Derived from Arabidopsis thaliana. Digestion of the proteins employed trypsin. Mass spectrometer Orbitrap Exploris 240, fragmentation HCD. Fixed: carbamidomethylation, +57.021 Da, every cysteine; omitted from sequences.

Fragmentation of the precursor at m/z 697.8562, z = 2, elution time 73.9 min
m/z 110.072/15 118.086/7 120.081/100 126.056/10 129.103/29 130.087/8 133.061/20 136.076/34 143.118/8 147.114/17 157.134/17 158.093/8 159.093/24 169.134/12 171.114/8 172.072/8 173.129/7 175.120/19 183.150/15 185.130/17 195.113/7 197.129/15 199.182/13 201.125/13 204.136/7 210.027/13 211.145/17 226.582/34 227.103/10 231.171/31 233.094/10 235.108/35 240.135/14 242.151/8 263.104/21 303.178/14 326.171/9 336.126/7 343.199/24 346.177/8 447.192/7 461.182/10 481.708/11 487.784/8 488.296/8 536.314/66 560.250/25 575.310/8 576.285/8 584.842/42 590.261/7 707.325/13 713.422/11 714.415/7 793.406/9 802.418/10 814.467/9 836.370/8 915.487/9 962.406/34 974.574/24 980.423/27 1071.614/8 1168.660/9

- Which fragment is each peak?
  {"118.086": "y1", "120.081": "imm F", "158.093": "a2", "231.171": "y2", "461.182": "b4", "560.250": "b5", "707.325": "b6", "836.370": "b7", "962.406": "b9-H2O", "980.423": "b9"}

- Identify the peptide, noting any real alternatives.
  NAM[Oxidation]QVFEGSLALV
Estimated confidence: 99%
Could also be: nothing close

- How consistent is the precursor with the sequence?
  The calculated m/z comes out at 697.8529, for an error of +4.8 ppm.

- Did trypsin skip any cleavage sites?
  Missed sites: 0.